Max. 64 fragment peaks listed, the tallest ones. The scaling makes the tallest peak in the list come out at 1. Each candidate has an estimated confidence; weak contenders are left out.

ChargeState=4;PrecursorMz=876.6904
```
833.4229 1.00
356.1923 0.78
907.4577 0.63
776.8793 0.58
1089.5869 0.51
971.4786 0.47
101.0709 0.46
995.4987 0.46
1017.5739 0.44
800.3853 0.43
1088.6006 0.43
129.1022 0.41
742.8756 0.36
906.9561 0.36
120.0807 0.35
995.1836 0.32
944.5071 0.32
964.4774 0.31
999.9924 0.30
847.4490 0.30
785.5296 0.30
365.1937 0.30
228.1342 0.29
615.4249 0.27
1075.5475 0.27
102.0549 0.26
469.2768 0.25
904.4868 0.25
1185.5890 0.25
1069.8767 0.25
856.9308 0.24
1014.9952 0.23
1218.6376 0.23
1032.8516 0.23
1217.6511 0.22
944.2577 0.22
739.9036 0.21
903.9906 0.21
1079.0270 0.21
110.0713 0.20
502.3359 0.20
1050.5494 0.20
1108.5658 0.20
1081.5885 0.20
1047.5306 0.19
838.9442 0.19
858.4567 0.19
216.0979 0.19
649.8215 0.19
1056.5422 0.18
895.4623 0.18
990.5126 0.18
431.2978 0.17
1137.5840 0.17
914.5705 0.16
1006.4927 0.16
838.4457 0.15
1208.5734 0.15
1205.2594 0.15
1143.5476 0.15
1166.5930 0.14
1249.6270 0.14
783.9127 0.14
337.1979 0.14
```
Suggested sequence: AGVHPDMMSFRGPAVIFESQEEACEGILAGKVK
Posterior probability: 90%
Next best: none
Modified residues: none; Calculated mass: 3502.7047 Da; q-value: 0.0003; Organism: Akkermansia muciniphila; Measured neutral mass: 3502.732 Da; Order not fixed by the main ion series: A1-V3, P5-F17, E18-E21, G26-I27, G30-K33
Fragment annotation: 431.30 is y4+ | 502.34 is y5+ | 615.42 is y6+ | 785.53 is y8+ | 914.57 is y9+ | 1017.57 is y10+ | 1088.60 is y11+ | 1217.65 is y12+ | 228.13 is b3+ | 365.19 is b4+ | 907.46 is b17++ | 1208.57 is b22++ | 129.10 is y1-H2O+ | 1006.49 is b19-H2O++ | 101.07 is a2+ | 337.20 is a4+ | 102.05 is E immonium | 110.07 is H immonium | 120.08 is F immonium

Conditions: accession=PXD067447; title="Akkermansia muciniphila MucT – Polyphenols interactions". Organism(s): Akkermansia muciniphila ATCC BAA-835. The sample: strain: MucT (ATCC BAA-835); material: cells; medium: basal medium; treatment: vehicle control; time: 21 h. The protein sample was treated with trypsin for digestion. Instrument and fragmentation method: Orbitrap Exploris 480, HCD.